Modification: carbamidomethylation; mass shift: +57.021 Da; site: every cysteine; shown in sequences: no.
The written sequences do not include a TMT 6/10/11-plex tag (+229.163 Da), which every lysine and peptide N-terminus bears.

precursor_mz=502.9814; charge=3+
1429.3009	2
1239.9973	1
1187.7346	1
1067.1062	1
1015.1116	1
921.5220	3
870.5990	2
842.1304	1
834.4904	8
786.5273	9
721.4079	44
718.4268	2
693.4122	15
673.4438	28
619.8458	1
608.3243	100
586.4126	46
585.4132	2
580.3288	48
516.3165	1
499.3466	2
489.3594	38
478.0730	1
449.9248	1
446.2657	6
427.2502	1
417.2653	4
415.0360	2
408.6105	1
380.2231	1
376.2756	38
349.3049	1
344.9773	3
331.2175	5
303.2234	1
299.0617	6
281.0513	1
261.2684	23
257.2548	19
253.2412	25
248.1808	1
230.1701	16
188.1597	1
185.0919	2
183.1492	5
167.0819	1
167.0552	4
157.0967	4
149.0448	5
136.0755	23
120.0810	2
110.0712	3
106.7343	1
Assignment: TNYIISPLK
Confidence in the match: confident, 99%
Competing matches: n/a
Formula: C65[13C]8H121N13[15N]2O18; Theoretical neutral mass: 1505.9223 Da; Error: +0.0 ppm; Backbone bonds with an ion: 7 of 8; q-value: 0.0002; Protein: Link domain-containing protein (MGAL_10B058414, A0A8B6BRW7); Species: Mytilus galloprovincialis
Fragment annotation: 376.2756 y1; 489.3594 y2; 586.4126 y3; 673.4438 y4; 786.5273 y5; 331.2175 b1; 608.3243 b3; 721.4079 b4; 834.4904 b5; 921.5220 b6; 427.2502 b2-H2O; 303.2234 a1; 417.2653 a2; 580.3288 a3; 693.4122 a4; 157.0967 SP-CO internal; 167.0819 SP-H2O internal; 185.0919 SP internal; 136.0755 imm Y; 230.1701 whole tag

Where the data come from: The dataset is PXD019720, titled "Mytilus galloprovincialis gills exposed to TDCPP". The sample material stems from Mytilus galloprovincialis. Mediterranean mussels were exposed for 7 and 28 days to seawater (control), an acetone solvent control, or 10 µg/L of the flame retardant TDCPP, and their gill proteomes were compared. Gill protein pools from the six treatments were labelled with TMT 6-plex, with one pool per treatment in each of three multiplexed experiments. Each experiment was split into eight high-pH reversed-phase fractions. Recorded for this sample: run type: fraction series; material: gills; mixed conditions: control, solvent control (acetone) and TDCPP 10 µg/L at 7 and 28 days; extract: high pH reversed-phase peptide fraction; fraction: fraction 7. The proteins were cleaved with trypsin. Spectra were acquired on LTQ Orbitrap Elite.